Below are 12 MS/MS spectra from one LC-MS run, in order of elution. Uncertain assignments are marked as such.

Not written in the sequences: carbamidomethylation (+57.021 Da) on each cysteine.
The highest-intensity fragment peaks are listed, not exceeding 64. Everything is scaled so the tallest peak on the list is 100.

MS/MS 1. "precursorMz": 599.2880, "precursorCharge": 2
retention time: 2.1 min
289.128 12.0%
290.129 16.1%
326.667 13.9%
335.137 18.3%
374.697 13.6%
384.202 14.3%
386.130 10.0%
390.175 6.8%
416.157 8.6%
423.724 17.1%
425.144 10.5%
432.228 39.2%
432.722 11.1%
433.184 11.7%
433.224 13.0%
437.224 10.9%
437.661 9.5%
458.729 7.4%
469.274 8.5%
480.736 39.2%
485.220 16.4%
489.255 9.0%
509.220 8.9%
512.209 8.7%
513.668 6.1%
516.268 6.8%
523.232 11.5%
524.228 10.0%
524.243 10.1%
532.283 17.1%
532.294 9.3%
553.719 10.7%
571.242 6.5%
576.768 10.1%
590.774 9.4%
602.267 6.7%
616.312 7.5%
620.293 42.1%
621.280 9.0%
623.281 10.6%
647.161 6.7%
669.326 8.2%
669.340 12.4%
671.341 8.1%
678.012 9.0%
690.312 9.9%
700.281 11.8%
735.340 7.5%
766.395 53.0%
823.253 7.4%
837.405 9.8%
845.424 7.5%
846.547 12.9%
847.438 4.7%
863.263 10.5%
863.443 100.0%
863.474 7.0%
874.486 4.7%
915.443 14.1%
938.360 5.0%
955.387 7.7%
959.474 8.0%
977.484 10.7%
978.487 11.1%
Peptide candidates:
* GYNPPHCKPK, very high, 99%
Peak identities: 326.667 is y5-NH3²⁺; 335.137 is b3; 423.724 is y7-NH3²⁺; 432.228 is y7²⁺; 480.736 is y8-NH3²⁺; 489.255 is y8²⁺; 512.209 is b5-NH3; 532.294 is y4; 590.774 is parent-NH3²⁺; 620.293 is internal PPHCK; 669.340 is y5; 766.395 is y6; 863.443 is y7; 977.484 is y8; 978.487 is y8 13C

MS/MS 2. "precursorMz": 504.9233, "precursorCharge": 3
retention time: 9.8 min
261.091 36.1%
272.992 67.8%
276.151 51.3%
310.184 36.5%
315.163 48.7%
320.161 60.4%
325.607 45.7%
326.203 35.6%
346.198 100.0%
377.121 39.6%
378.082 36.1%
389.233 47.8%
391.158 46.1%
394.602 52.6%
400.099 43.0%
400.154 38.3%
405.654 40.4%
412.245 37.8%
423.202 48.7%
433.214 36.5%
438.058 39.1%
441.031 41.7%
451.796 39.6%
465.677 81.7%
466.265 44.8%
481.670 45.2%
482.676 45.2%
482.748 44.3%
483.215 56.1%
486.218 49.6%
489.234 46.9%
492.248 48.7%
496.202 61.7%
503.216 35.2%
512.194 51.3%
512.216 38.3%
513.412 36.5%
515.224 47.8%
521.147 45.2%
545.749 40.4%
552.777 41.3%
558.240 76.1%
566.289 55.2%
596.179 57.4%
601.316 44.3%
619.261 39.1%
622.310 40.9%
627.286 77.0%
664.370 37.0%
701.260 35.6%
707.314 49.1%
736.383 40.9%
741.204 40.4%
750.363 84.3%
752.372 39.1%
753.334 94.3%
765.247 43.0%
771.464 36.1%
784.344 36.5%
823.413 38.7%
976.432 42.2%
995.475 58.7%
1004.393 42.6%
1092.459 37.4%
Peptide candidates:
* ASLHKPEMETELK, high, 90%
Peak identities: 389.233 is y3; 552.777 is y9²⁺; 601.316 is y5-H2O; 627.286 is b11²⁺; 750.363 is y6

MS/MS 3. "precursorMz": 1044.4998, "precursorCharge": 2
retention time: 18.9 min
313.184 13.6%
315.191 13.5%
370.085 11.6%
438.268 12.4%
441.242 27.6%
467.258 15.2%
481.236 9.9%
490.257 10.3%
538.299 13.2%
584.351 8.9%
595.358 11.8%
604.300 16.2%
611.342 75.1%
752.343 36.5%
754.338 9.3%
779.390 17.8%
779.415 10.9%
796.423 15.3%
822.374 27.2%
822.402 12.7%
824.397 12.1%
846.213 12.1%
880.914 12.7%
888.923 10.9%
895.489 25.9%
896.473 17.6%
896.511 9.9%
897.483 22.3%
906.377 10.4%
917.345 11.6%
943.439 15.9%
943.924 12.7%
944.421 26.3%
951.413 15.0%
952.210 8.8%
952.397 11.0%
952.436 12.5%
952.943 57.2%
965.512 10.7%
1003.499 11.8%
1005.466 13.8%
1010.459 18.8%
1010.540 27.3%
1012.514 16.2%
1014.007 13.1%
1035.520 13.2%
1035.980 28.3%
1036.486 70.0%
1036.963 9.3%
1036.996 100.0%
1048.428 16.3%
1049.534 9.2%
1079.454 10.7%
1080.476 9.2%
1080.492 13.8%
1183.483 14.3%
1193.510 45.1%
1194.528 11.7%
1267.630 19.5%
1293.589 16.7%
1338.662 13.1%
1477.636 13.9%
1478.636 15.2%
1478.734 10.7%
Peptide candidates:
* AIQQGINAVNQEAM[Oxidation]NNTQK, very high, 99%
Peak identities: 313.184 is b3; 441.242 is b4; 481.236 is b5-NH3; 490.257 is y4; 604.300 is y5; 611.342 is b6; 779.390 is b8-NH3; 796.423 is b8; 822.374 is y7; 895.489 is b9; 943.439 is y17-H2O²⁺; 943.924 is y17-NH3²⁺; 944.421 is y17-NH3²⁺ 13C; 951.413 is y8; 952.436 is y17²⁺; 1035.980 is parent-NH3²⁺; 1193.510 is y10

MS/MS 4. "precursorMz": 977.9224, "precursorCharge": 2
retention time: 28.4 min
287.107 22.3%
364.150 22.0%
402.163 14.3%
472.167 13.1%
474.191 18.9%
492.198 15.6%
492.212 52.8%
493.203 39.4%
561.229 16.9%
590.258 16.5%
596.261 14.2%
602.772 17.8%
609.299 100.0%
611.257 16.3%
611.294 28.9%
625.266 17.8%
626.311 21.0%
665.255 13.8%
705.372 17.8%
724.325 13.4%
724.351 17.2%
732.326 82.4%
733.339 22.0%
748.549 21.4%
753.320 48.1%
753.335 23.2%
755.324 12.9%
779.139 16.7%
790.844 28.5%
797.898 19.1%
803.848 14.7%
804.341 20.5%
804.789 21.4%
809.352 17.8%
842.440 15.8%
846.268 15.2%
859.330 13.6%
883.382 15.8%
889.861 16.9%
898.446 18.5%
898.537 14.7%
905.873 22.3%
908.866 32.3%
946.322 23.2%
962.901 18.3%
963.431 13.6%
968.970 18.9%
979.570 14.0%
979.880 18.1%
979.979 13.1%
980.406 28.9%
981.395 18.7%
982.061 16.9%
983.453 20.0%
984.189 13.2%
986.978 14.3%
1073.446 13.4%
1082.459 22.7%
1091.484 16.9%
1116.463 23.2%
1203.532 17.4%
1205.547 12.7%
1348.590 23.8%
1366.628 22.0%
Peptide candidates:
* AGTFDPYPSHSADPYMAK, high, 90%
Peak identities: 474.191 is b5-H2O; 492.198 is b5; 609.299 is y5; 724.325 is y6; 732.326 is y13²⁺; 1073.446 is b10; 1203.532 is y11; 1348.590 is y12-H2O

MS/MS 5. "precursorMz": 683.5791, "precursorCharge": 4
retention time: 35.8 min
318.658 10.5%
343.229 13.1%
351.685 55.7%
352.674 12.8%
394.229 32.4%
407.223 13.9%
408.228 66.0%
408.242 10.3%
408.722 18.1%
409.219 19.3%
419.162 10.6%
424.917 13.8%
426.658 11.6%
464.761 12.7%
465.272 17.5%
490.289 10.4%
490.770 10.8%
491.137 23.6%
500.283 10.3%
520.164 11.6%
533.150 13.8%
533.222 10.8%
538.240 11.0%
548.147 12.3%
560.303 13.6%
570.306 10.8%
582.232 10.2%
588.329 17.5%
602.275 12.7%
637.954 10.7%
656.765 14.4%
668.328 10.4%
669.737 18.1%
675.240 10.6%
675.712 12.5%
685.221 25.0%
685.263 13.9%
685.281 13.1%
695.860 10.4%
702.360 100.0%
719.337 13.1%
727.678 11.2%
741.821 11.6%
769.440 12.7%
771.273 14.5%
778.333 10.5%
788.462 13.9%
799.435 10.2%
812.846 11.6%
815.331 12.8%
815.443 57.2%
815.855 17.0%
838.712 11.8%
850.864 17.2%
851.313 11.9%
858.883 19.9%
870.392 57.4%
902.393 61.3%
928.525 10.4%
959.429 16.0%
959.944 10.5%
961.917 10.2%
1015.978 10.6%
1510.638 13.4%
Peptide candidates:
* HLHSLNLLSSEGGSHEHDINFLM[Oxidation]K, low, 60%
* anything else, low, 40%
Peak identities: 343.229 is y3-CH4SO; 351.685 is b6²⁺; 407.223 is y3; 408.228 is b7²⁺; 464.761 is b8²⁺; 570.306 is b5-H2O; 588.329 is b5; 668.328 is y5; 702.360 is b6; 815.443 is b7; 858.883 is y15²⁺; 870.392 is y16-CH4SO²⁺; 902.393 is y16²⁺; 928.525 is b8

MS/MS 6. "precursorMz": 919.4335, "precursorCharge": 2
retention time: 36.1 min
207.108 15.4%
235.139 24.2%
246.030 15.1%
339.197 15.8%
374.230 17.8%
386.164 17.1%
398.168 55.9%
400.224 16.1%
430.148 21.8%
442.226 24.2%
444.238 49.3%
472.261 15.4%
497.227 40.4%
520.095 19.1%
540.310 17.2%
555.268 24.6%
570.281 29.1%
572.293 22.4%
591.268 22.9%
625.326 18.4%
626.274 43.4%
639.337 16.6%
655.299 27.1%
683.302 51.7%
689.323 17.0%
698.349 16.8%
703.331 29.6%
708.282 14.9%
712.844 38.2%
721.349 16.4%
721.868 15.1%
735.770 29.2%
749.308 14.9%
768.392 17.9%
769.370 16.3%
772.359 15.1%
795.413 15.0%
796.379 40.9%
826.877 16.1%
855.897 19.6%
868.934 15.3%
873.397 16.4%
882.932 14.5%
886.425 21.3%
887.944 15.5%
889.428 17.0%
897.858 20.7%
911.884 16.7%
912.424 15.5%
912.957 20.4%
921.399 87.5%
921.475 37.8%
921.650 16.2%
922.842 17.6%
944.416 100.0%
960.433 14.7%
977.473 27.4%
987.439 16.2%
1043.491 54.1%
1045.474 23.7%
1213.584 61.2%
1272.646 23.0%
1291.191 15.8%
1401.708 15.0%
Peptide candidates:
* AYYVEGIVNQEQPEAK, high, 90%
Peak identities: 207.108 is a2; 398.168 is b3; 444.238 is y4; 497.227 is b4; 555.268 is y5-NH3; 572.293 is y5; 626.274 is b5; 655.299 is a6; 683.302 is b6; 796.379 is b7

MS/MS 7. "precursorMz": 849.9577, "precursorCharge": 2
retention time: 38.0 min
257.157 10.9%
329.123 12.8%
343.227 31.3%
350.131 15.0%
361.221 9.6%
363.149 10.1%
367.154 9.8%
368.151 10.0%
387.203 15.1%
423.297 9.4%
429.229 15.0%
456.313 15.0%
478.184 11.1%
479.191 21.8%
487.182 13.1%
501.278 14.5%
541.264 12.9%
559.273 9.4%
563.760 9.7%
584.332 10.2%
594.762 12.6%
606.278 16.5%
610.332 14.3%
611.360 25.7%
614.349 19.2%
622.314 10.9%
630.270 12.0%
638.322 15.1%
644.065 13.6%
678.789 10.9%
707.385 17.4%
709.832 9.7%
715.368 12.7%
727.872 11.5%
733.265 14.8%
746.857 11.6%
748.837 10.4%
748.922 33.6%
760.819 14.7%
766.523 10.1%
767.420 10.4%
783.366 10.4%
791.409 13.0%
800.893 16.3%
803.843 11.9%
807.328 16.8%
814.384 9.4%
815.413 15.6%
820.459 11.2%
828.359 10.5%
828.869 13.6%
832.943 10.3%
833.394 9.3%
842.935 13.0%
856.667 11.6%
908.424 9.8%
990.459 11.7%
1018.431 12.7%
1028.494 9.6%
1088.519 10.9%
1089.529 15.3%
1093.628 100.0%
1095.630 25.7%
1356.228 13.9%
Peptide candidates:
* SDFQKPACPLVLPVK, high, 90%
Peak identities: 329.123 is internal PAC; 343.227 is y3; 350.131 is b3; 456.313 is y4; 478.184 is b4; 563.760 is b10-H2O²⁺; 606.278 is b5; 611.360 is y11²⁺; 622.314 is b11²⁺; 638.322 is internal PACPLV; 748.922 is y13²⁺; 1093.628 is y10

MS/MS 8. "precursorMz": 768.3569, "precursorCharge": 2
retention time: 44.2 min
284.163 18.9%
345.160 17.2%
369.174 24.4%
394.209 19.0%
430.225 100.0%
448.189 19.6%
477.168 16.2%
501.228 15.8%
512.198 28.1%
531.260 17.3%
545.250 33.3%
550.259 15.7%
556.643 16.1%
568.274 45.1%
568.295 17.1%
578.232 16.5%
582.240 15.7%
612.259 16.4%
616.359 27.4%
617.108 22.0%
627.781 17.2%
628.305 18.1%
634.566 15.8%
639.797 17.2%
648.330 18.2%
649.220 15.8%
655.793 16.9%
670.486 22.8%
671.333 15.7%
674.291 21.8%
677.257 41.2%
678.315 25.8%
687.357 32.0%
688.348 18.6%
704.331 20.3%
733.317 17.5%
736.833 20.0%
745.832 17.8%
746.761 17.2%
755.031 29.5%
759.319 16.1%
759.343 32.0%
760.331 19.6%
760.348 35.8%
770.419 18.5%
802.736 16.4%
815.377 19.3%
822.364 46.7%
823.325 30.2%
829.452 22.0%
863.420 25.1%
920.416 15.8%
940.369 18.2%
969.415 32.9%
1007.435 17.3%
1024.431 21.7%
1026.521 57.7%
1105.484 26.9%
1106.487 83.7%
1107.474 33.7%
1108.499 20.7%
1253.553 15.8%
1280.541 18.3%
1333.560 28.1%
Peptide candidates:
* SPVFHFFEDPEGK, very high, 99%
Peak identities: 430.225 is y4; 545.250 is y5; 674.291 is y6; 759.343 is parent-H2O²⁺; 1105.484 is y9; 1106.487 is b9

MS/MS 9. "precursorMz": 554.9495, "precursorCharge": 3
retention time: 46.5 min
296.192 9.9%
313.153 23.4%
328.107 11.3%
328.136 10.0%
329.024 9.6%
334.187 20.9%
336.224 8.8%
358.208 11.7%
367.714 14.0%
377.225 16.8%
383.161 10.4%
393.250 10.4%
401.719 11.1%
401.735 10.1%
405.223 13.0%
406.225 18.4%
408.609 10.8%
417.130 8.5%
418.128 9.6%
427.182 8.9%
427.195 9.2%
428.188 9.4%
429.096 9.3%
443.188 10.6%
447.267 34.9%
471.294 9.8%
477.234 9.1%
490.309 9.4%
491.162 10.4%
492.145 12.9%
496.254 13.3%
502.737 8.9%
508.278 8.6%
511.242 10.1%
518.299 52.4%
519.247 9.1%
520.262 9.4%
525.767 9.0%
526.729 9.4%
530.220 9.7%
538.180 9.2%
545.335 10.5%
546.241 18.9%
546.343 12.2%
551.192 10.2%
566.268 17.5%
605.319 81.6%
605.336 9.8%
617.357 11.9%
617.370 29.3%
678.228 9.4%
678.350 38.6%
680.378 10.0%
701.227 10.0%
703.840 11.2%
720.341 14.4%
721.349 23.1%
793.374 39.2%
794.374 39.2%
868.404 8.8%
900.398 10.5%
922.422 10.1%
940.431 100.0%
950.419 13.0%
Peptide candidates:
* APVHIVYYDPDVFK, high, 90%
Peak identities: 393.250 is y3; 405.223 is b4; 490.309 is a5; 508.278 is y4; 518.299 is b5; 605.336 is y5; 617.370 is b6

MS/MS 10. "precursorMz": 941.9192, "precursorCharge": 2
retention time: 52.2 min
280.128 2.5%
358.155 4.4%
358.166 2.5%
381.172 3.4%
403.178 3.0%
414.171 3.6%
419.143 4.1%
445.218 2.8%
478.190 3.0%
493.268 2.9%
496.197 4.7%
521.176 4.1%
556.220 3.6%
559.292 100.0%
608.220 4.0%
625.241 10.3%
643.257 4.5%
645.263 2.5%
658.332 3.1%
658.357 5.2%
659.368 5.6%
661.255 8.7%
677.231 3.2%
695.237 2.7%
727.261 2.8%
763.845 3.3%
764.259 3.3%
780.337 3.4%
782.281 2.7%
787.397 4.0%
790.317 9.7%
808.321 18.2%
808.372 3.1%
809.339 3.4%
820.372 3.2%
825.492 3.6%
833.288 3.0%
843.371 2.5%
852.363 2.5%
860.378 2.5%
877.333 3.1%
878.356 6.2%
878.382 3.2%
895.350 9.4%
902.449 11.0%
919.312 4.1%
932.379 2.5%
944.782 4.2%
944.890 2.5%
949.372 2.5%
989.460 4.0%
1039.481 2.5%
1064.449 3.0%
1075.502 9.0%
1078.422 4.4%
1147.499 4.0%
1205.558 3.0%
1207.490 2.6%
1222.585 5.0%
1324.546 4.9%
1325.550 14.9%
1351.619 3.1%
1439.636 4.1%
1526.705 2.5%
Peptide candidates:
* EDLSSEFSSNEVPWTR, high, 90%
Peak identities: 358.166 is b3; 403.178 is internal DLSS; 445.218 is y3-NH3; 559.292 is y4; 643.257 is b6-H2O; 658.357 is y5; 661.255 is b6; 787.397 is y6; 790.317 is b7-H2O; 808.321 is b7; 877.333 is b8-H2O; 895.350 is b8; 1075.502 is y9; 1078.422 is b10-H2O; 1205.558 is y10-NH3; 1207.490 is b11-H2O; 1222.585 is y10; 1324.546 is b12; 1351.619 is y11

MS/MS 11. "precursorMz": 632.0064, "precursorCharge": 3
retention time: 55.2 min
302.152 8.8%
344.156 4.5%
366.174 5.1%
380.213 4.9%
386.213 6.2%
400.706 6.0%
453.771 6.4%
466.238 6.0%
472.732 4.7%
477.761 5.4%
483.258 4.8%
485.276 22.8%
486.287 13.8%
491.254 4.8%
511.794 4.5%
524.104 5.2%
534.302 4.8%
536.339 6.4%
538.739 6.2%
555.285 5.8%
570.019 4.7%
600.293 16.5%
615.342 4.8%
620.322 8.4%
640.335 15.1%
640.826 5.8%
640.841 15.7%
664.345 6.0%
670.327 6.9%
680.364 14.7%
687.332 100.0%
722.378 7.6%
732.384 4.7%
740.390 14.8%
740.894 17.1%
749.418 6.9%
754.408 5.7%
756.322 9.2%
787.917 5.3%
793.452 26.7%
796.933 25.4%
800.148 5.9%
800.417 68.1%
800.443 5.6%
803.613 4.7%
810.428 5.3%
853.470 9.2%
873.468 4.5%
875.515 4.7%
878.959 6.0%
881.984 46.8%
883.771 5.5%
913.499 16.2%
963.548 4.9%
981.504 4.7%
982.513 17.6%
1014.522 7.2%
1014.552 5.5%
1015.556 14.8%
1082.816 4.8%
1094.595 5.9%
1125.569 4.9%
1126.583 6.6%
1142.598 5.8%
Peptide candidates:
* MGLLSLHQTILSDVNPR, very high, 99%
Peak identities: 302.152 is b3; 386.213 is y3; 400.706 is y7²⁺; 466.238 is internal SLHQ; 485.276 is y4; 491.254 is b9²⁺; 600.293 is y5; 615.342 is b6; 640.335 is y11²⁺; 640.841 is y11²⁺ 13C; 687.332 is y6; 740.390 is y13²⁺; 740.894 is y13²⁺ 13C; 787.917 is y14-H2O²⁺; 796.933 is y14²⁺; 800.417 is y7; 853.470 is y15²⁺; 873.468 is y16-NH3²⁺; 881.984 is y16²⁺; 913.499 is y8; 981.504 is b9; 1014.552 is y9; 1094.595 is b10; 1125.569 is y10-NH3; 1142.598 is y10

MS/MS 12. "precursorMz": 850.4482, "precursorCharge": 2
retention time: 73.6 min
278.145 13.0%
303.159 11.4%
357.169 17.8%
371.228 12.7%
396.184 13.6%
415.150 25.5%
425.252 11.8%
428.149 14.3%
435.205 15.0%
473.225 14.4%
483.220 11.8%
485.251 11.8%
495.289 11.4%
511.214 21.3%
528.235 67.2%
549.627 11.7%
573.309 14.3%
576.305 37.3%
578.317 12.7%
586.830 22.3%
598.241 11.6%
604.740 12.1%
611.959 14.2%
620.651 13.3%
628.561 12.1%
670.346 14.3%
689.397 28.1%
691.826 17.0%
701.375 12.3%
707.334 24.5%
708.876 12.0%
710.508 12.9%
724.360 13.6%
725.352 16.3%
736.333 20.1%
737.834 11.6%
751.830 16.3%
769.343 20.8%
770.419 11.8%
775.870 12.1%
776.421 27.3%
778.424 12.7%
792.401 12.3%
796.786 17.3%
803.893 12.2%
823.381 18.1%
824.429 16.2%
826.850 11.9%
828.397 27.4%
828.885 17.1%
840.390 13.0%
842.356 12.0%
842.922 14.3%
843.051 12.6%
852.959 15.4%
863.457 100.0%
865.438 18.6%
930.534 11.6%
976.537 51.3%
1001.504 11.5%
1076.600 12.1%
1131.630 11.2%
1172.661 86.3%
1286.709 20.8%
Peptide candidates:
* GDIQNPVLSSINAIMK, high, 90%
Peak identities: 278.145 is y2; 396.184 is b4-H2O; 511.214 is b5-NH3; 528.235 is b5; 576.305 is y5; 578.317 is y11-NH3²⁺; 586.830 is y11²⁺; 689.397 is y6; 707.334 is b7-NH3; 724.360 is b7; 776.421 is y7; 863.457 is y8; 976.537 is y9; 1172.661 is y11; 1286.709 is y12

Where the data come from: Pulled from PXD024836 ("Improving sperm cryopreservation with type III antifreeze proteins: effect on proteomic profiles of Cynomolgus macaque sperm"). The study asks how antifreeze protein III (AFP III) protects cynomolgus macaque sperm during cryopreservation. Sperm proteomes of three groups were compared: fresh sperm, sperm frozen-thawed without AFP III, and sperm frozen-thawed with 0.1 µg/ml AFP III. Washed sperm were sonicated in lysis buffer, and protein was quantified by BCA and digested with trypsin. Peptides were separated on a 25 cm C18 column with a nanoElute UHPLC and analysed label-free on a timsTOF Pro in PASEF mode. Conditions of this sample: organism: Macaca fascicularis; material: sperm. Digestion of the proteins employed trypsin. Run on timsTOF Pro.